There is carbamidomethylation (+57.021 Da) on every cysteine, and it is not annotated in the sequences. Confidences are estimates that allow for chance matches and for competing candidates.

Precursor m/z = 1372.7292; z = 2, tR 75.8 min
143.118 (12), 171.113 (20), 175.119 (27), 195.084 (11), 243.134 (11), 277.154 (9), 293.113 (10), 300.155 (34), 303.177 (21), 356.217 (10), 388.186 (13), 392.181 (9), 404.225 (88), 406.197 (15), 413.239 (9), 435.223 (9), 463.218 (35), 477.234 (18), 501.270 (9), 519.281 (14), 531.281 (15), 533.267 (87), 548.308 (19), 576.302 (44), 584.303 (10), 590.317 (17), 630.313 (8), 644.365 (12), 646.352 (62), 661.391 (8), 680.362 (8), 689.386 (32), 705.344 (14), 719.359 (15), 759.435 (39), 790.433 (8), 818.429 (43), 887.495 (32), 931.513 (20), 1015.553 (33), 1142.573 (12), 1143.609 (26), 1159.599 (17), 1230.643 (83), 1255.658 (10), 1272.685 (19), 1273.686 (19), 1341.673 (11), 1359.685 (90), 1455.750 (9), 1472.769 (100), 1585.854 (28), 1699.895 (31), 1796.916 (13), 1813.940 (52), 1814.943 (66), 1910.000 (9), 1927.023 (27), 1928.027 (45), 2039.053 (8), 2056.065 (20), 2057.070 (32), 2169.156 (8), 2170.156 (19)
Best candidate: AVEYLLELNNIIESQQQLLETQR
Reliability: confident, 99%
Mods: none | Theoretical neutral mass: 2743.4392 Da | Error: +1.7 ppm | Bonds covered: 21 of 22 | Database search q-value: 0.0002 | Precursor neutral mass: 2743.444 Da
Annotated peaks:
143.118 12 a(2)+
171.113 20 b(2)+
175.119 27 y(1)+
195.084 11 unassigned
243.134 11 internal LE
277.154 9 internal YL
293.113 10 internal EY
300.155 34 b(3)+
303.177 21 y(2)+
356.217 10 internal LLE
388.186 13 internal EYL-H2O
392.181 9 internal VEY
404.225 88 y(3)+
406.197 15 internal EYL
413.239 9 unassigned
435.223 9 a(4)+
463.218 35 b(4)+
477.234 18 unassigned
501.270 9 unassigned
519.281 14 internal EYLL
531.281 15 unassigned
533.267 87 y(4)+
548.308 19 a(5)+
576.302 44 b(5)+
584.303 10 unassigned
590.317 17 unassigned
630.313 8 unassigned
644.365 12 unassigned
646.352 62 y(5)+
661.391 8 a(6)+
680.362 8 unassigned
689.386 32 b(6)+
705.344 14 unassigned
719.359 15 unassigned
759.435 39 y(6)+
790.433 8 a(7)+
818.429 43 b(7)+
887.495 32 y(7)+
931.513 20 b(8)+
1015.553 33 y(8)+
1142.573 12 b(10)-NH3+
1143.609 26 y(9)+
1159.599 17 b(10)+
1230.643 83 y(10)+
1255.658 10 b(11)-NH3+
1272.685 19 b(11)+
1273.686 19 b(11)+ M+1
1341.673 11 y(11)-H2O+
1359.685 90 y(11)+
1455.750 9 y(12)-NH3+
1472.769 100 y(12)+
1585.854 28 y(13)+
1699.895 31 y(14)+
1796.916 13 y(15)-NH3+
1813.940 52 y(15)+
1814.943 66 y(15)+ M+1
1910.000 9 y(16)-NH3+
1927.023 27 y(16)+
1928.027 45 y(16)+ M+1
2039.053 8 y(17)-NH3+
2056.065 20 y(17)+
2057.070 32 y(17)+ M+1
2169.156 8 y(18)+
2170.156 19 y(18)+ M+1

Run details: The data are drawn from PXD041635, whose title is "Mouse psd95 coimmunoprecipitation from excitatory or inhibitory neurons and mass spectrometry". Sample: Mus musculus. Experimental condition: genotype: PSD95-GFP knock-in, Cre in CaMKII excitatory neurons; neuron type: excitatory; extract: GFP nanobody pull-down of PSD95 complexes. Digestion of the proteins employed trypsin. The mass spectrometer used was LTQ, with HCD as the fragmentation method.